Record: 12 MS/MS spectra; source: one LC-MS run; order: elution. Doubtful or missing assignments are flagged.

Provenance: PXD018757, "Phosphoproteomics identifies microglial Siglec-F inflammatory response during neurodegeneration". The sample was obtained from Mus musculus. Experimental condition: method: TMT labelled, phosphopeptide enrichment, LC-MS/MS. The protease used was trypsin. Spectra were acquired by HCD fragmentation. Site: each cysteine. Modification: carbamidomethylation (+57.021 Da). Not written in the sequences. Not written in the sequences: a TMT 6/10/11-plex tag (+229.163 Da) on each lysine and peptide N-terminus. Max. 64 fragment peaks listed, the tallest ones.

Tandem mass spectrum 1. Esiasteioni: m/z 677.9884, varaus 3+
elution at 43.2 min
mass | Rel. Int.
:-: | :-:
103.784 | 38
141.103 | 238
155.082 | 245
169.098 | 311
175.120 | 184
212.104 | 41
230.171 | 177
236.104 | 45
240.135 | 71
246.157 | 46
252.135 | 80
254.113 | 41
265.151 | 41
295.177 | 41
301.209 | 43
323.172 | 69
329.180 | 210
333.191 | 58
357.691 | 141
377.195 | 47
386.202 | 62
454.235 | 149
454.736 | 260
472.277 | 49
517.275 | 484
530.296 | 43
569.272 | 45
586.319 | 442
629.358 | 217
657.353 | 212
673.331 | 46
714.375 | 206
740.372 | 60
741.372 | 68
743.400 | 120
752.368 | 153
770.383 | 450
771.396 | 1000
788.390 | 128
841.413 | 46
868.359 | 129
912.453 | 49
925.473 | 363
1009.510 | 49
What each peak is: {"y1": 175.120, "y2": 246.157, "y3": 333.191, "y5": 517.275, "y8": 868.359, "b1": 301.209, "b4": 472.277, "b6": 586.319, "b7": 657.353, "b8": 714.375, "b9": 771.396, "b11": 925.473, "y7-H3PO4": 673.331, "y8-H3PO4": 770.383, "y9-H3PO4": 841.413, "y10-H3PO4": 912.453, "y11-H3PO4": 1009.510, "a7": 629.358, "a9": 743.400, "int(PA-CO)": 141.103, "int(GP)": 155.082, "int(PA)": 169.098, "int(GGP)": 212.104, "int(PAA)": 240.135, "int(PGP)": 252.135, "int(PGPA)": 323.172, "intact tag": 230.171}
Possible peptides:
- AGGGGGAGGPGPAAPSS[Phospho]PSSAR | 90%
- AGGGGGAGGPGPAAPS[Phospho]SPSSAR | 10%
Same sequence; the site is what is uncertain.
Calculated monoisotopic mass: 2030.9374 Da; Source protein: ubiquitinyl hydrolase 1 (Usp31, E9Q6Y8); Precursor neutral mass: 2030.943 Da

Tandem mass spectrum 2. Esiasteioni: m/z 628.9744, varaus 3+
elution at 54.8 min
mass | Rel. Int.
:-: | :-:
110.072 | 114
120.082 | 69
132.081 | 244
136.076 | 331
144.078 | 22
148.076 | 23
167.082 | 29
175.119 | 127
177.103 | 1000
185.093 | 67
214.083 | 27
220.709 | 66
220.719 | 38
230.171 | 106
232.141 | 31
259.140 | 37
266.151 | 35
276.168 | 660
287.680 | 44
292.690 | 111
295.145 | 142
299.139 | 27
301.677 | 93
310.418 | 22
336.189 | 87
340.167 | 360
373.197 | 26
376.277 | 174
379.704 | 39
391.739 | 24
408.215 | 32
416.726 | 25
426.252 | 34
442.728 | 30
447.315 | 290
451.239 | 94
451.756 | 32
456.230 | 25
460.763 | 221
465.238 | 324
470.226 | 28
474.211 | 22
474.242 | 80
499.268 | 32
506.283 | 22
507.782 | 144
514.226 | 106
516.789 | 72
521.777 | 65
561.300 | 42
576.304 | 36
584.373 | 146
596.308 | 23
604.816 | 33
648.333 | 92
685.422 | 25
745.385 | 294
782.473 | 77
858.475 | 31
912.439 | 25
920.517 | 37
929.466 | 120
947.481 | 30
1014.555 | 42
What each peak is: {"y1": 175.119, "y2": 276.168, "y5": 561.300, "y6": 648.333, "y7": 745.385, "y7++": 373.197, "y8": 858.475, "b3++": 301.677, "b7++": 514.226, "y2-NH3": 259.140, "b4-H3PO4++": 336.189, "b5-H3PO4++": 379.704, "b6-H3PO4++": 408.215, "b7-H3PO4": 929.466, "b7-H3PO4++": 465.238, "b8-H3PO4++": 521.777, "int(PSVAD)": 470.226, "intact tag": 230.171}
Possible peptides:
- RSES[Phospho]SGNLPSVADTR | 90%
- RSESS[Phospho]GNLPSVADTR | 5%
Same sequence; the site is what is uncertain.
Calculated monoisotopic mass: 1883.8941 Da; Source protein: A-kinase anchor protein 1, mitochondrial (Akap1, O08715); Precursor neutral mass: 1883.901 Da

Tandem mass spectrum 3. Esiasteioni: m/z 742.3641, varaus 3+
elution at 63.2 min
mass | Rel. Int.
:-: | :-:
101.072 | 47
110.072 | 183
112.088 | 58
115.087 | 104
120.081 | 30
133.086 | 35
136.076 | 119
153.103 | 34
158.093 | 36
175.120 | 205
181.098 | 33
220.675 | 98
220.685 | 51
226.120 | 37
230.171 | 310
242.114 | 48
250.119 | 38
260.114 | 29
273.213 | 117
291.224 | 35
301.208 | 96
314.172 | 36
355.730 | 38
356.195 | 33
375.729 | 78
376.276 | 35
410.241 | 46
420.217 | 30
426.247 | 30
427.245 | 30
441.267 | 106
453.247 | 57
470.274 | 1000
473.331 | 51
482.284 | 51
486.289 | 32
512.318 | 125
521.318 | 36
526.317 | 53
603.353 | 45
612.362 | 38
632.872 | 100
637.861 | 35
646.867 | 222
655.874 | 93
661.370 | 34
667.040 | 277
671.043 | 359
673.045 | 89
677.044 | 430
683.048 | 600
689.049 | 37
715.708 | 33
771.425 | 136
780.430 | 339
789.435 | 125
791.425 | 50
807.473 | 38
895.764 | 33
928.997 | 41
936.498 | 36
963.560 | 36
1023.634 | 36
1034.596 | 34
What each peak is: {"y1": 175.120, "y4": 470.274, "b1": 301.208, "y1-NH3": 158.093, "y3-NH3": 356.195, "y4-NH3": 453.247, "b3-H3PO4": 441.267, "b5-H3PO4++": 355.730, "b10-H3PO4++": 526.317, "b12-H3PO4++": 603.353, "b13-H3PO4++": 646.867, "a1": 273.213, "int(GAP)": 226.120, "int(PGS)": 242.114, "immonium R-NH3": 112.088, "intact tag": 230.171}
Possible peptides:
- AAS[Phospho]LRGGVGAPGSPST[Phospho]PPTR | 70%
- AAS[Phospho]LRGGVGAPGSPS[Phospho]TPPTR | 15%
Same sequence; the site is what is uncertain.
Source protein: Protein phosphatase 1H (Ppm1h, Q3UYC0); Precursor neutral mass: 2224.070 Da

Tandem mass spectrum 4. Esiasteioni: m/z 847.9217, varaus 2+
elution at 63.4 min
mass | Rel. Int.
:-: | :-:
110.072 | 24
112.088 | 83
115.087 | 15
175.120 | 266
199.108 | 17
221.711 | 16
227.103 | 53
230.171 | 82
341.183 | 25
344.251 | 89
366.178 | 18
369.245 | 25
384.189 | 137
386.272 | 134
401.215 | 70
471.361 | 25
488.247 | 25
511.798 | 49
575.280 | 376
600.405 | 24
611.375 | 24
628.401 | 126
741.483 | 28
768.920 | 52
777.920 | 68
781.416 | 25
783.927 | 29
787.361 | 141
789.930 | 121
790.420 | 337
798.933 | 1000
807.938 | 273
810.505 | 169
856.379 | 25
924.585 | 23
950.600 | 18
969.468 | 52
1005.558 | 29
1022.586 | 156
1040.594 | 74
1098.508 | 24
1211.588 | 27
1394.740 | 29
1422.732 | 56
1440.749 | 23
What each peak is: {"y1": 175.120, "y3": 401.215, "y4": 488.247, "y5": 575.280, "y7": 787.361, "b1": 386.272, "b3": 628.401, "b4": 741.483, "y3-NH3": 384.189, "y8-H3PO4": 856.379, "y9-H3PO4": 969.468, "y10-H3PO4": 1098.508, "y11-H3PO4": 1211.588, "b3-NH3": 611.375, "b5-H3PO4": 810.505, "b7-H3PO4": 1022.586, "b7-H3PO4++": 511.798, "a2": 471.361, "a3": 600.405, "prec-H3PO4++": 798.933, "int(PE-CO)": 199.108, "int(PE)": 227.103, "immonium R-NH3": 112.088, "intact tag": 230.171}
Possible peptides:
- RLEIS[Phospho]PDSSPER | 99%
Calculated monoisotopic mass: 1693.8239 Da; Source protein: Plakophilin-2 (Pkp2, Q9CQ73); Precursor neutral mass: 1693.829 Da

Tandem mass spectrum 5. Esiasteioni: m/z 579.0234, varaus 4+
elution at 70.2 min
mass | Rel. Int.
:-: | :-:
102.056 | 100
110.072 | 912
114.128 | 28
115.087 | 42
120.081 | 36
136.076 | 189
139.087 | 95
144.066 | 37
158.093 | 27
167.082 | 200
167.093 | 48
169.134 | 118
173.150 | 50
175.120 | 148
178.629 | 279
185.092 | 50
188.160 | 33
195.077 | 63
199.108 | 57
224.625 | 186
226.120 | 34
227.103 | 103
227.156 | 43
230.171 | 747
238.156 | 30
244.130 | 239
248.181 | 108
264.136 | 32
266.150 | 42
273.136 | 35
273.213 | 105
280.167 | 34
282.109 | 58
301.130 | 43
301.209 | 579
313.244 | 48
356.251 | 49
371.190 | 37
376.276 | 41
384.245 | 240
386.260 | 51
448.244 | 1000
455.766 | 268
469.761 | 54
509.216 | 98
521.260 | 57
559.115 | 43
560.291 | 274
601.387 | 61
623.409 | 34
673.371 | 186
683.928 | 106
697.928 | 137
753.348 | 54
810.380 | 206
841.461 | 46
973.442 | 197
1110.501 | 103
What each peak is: {"y1": 175.120, "y4": 509.216, "y7": 810.380, "y8": 973.442, "y9": 1110.501, "b1": 301.209, "b2": 448.244, "y1-NH3": 158.093, "b2-CH4SO": 384.245, "a1": 273.213, "int(PS-H2O)": 167.082, "int(PS)": 185.092, "int(HY-CO)": 273.136, "int(HY)": 301.130, "immonium H": 110.072, "immonium Y": 136.076, "intact tag": 230.171}
Possible peptides:
- AM[Oxidation]PPPS[Phospho]PSLHYSTLSCSR | 70%
- AM[Oxidation]PPPSPS[Phospho]LHYSTLSCSR | 20%
Same sequence; the site is what is uncertain.
Source protein: Protein shisa-7 (Shisa7, Q8C3Q5); Precursor neutral mass: 2312.064 Da

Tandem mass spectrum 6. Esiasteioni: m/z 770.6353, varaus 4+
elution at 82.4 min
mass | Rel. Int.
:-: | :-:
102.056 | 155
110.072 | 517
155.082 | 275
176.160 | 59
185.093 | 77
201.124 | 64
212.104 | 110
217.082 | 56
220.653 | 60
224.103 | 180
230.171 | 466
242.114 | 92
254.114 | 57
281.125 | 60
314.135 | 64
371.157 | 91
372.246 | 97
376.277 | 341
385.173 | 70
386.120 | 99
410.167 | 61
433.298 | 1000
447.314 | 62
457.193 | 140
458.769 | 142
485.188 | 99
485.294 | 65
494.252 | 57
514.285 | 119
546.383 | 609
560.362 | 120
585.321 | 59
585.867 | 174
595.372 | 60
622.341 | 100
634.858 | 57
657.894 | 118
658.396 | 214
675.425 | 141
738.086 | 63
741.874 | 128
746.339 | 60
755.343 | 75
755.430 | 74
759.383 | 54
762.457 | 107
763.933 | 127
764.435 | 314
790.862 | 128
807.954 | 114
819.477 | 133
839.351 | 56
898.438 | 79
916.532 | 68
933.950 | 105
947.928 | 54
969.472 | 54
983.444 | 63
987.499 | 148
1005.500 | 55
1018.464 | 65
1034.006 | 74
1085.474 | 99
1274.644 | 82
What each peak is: {"y1": 376.277, "y2": 433.298, "y3": 546.383, "y4": 675.425, "y5": 762.457, "y6": 819.477, "y7": 916.532, "y7++": 458.769, "b8": 1085.474, "b12++": 755.343, "b13++": 790.862, "b18++": 1018.464, "y4-NH3": 658.396, "b3-H3PO4": 514.285, "b4-H3PO4": 585.321, "b6-H3PO4": 759.383, "b6-H2O": 839.351, "b8-H3PO4": 987.499, "b11-H3PO4": 1274.644, "b12-H2O++": 746.339, "b13-H3PO4++": 741.874, "b16-H3PO4++": 898.438, "b17-H3PO4++": 933.950, "b18-H3PO4++": 969.472, "int(GP)": 155.082, "int(PS)": 185.093, "int(SI)": 201.124, "int(GPG)": 212.104, "int(SE)": 217.082, "int(PGS-H2O)": 224.103, "int(PGS)": 242.114, "int(PSE)": 314.135, "int(PGSE)": 371.157, "int(APSE)": 385.173, "immonium E": 102.056, "immonium H": 110.072, "intact tag": 230.171}
Possible peptides:
- SQS[Phospho]ASSIDVSTHAPSEAAAGPGSELGK | 50%
- S[Phospho]QSASSIDVSTHAPSEAAAGPGSELGK | 35%
- SQSAS[Phospho]SIDVSTHAPSEAAAGPGSELGK | 10%
Same sequence; the site is what is uncertain.
Source protein: Phosphatidylinositide phosphatase SAC2 (Inpp5f, Q8CDA1); Precursor neutral mass: 3078.512 Da

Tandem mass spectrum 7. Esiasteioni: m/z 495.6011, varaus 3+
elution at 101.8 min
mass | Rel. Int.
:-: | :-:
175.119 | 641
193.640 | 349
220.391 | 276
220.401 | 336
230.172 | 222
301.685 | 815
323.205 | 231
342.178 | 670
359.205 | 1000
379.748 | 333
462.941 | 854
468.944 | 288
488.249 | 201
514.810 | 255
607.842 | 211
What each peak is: {"y1": 175.119, "y3": 359.205, "y4": 488.249, "b1++": 193.640, "y3-NH3": 342.178, "b3-H3PO4++": 301.685, "b7-H3PO4++": 514.810, "prec-H3PO4+++": 462.941, "intact tag": 230.172}
Possible peptides:
- RFS[Phospho]ALLEPSR | 99%
Calculated monoisotopic mass: 1483.7751 Da; Source protein: Microtubule-associated serine/threonine-protein kinase 1 (Mast1, Q9R1L5); Precursor neutral mass: 1483.781 Da

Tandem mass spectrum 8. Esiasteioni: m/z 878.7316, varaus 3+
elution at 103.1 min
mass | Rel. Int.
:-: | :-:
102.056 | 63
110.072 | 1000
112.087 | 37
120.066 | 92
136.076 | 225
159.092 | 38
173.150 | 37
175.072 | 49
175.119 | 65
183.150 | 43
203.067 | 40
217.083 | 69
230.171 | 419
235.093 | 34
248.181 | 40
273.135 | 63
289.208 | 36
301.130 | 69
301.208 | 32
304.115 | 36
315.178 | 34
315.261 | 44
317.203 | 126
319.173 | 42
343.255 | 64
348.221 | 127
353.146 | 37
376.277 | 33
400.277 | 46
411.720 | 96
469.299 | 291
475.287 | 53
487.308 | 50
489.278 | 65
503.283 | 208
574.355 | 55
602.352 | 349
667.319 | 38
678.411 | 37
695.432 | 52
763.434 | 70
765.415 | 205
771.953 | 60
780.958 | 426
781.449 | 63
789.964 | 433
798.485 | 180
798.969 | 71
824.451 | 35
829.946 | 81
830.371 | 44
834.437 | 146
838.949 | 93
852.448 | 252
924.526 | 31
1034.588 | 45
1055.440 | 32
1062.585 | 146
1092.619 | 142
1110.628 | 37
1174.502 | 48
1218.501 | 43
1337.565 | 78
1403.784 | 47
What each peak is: {"y1": 120.066, "y2": 235.093, "b1": 317.203, "b2": 503.283, "b3": 602.352, "b4": 765.415, "b5": 852.448, "b7": 1062.585, "b12++": 838.949, "y1-H2O": 102.056, "y2-H2O": 217.083, "y3-H2O": 304.115, "y12-H3PO4": 1174.502, "y13-H3PO4": 1337.565, "b5-H2O": 834.437, "a1": 289.208, "a2": 475.287, "a3": 574.355, "a5": 824.451, "a7": 1034.588, "int(SD-CO)": 175.072, "int(SD)": 203.067, "int(HY-CO)": 273.135, "int(HY)": 301.130, "int(SAR)": 315.178, "immonium H": 110.072, "immonium R-NH3": 112.087, "immonium Y": 136.076, "immonium W": 159.092, "intact tag": 230.171}
Possible peptides:
- SWVYSPLHYSARPAS[Phospho]DGESDT | 70%
- SWVYSPLHYS[Phospho]ARPASDGESDT | 25%
- SWVYSPLHYSARPASDGES[Phospho]DT | 5%
Same sequence; the site is what is uncertain.
Source protein: Phosphatidylinositol 4-phosphate 5-kinase type-1 gamma (Pip5k1c, O70161); Precursor neutral mass: 2633.173 Da

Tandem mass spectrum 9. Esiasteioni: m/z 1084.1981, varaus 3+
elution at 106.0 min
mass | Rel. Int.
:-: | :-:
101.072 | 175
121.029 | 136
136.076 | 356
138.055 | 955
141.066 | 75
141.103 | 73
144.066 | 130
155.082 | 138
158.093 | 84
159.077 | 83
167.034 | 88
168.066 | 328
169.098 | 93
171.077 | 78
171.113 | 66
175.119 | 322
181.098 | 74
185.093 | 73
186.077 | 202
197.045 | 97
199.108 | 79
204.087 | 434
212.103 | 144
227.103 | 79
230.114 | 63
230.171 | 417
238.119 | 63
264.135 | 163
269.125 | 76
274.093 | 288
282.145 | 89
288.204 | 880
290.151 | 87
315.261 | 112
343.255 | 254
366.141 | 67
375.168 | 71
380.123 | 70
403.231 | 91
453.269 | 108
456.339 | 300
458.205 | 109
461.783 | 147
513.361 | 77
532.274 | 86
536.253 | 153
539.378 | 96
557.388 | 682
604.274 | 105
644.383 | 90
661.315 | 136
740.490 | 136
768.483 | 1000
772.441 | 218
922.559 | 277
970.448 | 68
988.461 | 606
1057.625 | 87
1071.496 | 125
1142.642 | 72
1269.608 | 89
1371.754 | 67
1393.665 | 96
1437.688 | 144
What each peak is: {"y1": 175.119, "y2": 288.204, "y3": 403.231, "y4": 532.274, "y5": 661.315, "y8": 988.461, "b1": 343.255, "b2": 456.339, "b3": 557.388, "b5": 768.483, "b7": 922.559, "b9": 1142.642, "b11": 1371.754, "y1-NH3": 158.093, "y8-H2O": 970.448, "y9-H3PO4": 1071.496, "y9-H3PO4++": 536.253, "y11-H3PO4": 1269.608, "y13-H3PO4": 1437.688, "b3-H2O": 539.378, "a1": 315.261, "a5": 740.490, "int(GT-H2O)": 141.066, "int(PA-CO)": 141.103, "int(PG)": 155.082, "int(GT)": 159.077, "int(PA)": 169.098, "int(TP-CO)": 171.113, "int(TP-H2O)": 181.098, "int(SP)": 185.093, "int(TP)": 199.108, "int(PN)": 212.103, "int(TQ)": 230.114, "int(NPG)": 269.125, "int(PGYG)": 375.168, "int(PTT[Phospho])": 380.123, "int(PGYGTQ)": 604.274, "immonium Q": 101.072, "immonium Y": 136.076, "intact tag": 230.171}
Possible peptides:
- LLTPNPGYGTQVGTSPAPTT[Phospho]PTEEEDLR | 98%
Calculated monoisotopic mass: 3249.5645 Da; Source protein: Mucolipin-1 (Mcoln1, Q99J21); Precursor neutral mass: 3249.572 Da

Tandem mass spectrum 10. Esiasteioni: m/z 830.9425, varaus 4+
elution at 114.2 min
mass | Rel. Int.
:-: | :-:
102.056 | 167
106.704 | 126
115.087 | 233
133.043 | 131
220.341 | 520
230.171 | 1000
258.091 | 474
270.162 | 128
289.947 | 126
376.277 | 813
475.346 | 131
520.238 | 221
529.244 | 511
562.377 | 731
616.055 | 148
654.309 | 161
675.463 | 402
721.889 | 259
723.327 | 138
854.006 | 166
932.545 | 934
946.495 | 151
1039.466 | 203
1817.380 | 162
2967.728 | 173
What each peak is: {"y1": 376.277, "y2": 475.346, "y3": 562.377, "y4": 675.463, "y6": 932.545, "b4": 654.309, "b5-H2O": 723.327, "b8-H2O": 1039.466, "int(PC)": 258.091, "immonium E": 102.056, "immonium C(cam)": 133.043, "intact tag": 230.171}
Possible peptides:
- SLS[Phospho]GSTNTVSSEGVTKDSIPCLSVK | 60%
- S[Phospho]LSGSTNTVSSEGVTKDSIPCLSVK | 25%
Same sequence; the site is what is uncertain.
Source protein: Syntaxin-binding protein 5-like (Stxbp5l, Q5DQR4); Precursor neutral mass: 3319.741 Da

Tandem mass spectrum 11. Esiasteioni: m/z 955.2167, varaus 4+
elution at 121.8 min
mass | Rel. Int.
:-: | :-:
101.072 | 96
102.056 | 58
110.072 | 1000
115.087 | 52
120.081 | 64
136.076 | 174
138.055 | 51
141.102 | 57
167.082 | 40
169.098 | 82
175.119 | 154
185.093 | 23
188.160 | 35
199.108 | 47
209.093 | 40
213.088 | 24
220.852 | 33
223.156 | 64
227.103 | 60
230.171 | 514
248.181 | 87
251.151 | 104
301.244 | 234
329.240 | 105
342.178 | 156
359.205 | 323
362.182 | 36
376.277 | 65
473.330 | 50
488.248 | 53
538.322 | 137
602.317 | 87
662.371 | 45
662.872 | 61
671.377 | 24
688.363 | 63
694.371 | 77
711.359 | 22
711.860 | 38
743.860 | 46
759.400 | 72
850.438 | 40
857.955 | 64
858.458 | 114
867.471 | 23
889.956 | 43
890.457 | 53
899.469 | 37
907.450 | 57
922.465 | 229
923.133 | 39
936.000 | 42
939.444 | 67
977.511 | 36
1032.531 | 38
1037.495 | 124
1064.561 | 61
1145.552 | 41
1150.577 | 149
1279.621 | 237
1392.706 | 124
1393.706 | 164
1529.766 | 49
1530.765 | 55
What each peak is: {"y1": 175.119, "y3": 359.205, "y4": 488.248, "y6": 688.363, "y7": 759.400, "y8": 922.465, "y9": 1037.495, "y10": 1150.577, "y11": 1279.621, "y12": 1392.706, "y13": 1529.766, "b1": 329.240, "y3-NH3": 342.178, "b4-H3PO4": 602.317, "b9-H3PO4++": 694.371, "b12-H3PO4++": 889.956, "a1": 301.244, "int(PS-H2O)": 167.082, "int(PS)": 185.093, "int(PE-CO)": 199.108, "int(PE-H2O)": 209.093, "int(HL-CO)": 223.156, "int(PE)": 227.103, "int(HL)": 251.151, "immonium Q": 101.072, "immonium E": 102.056, "immonium H": 110.072, "immonium Y": 136.076, "intact tag": 230.171, "b12-H3PO4++ isotope": 890.457, "y12 isotope": 1393.706, "y13 isotope": 1530.765}
Possible peptides:
- VM[Oxidation]GS[Phospho]PEKSDIYDVGAGQHLELDYASLEPSR | 90%
- VM[Oxidation]GSPEKS[Phospho]DIYDVGAGQHLELDYASLEPSR | 10%
Same sequence; the site is what is uncertain.
Calculated monoisotopic mass: 3816.8323 Da; Source protein: Intermembrane lipid transfer protein VPS13C (Vps13c, Q8BX70); Precursor neutral mass: 3816.838 Da

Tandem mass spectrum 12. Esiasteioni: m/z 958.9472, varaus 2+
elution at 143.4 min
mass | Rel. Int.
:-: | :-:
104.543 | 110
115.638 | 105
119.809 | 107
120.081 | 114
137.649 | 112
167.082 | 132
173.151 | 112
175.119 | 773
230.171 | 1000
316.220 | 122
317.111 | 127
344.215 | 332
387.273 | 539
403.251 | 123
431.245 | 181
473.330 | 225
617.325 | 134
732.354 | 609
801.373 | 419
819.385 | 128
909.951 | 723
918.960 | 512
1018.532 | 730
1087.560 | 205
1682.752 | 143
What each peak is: {"y1": 175.119, "y3": 387.273, "y9": 1018.532, "b1": 344.215, "b2": 431.245, "b3": 617.325, "b4": 732.354, "y10-H3PO4": 1087.560, "b5-H3PO4": 801.373, "a1": 316.220, "a2": 403.251, "prec-H3PO4++": 909.951, "int(SND)": 317.111, "immonium F": 120.081, "intact tag": 230.171}
Possible peptides:
- NSWDS[Phospho]PAFSNDVIR | 90%
- NSWDSPAFS[Phospho]NDVIR | 10%
Same sequence; the site is what is uncertain.
Calculated monoisotopic mass: 1915.8668 Da; Source protein: IQ motif and SEC7 domain-containing protein 1 (Iqsec1, Q8R0S2); Precursor neutral mass: 1915.880 Da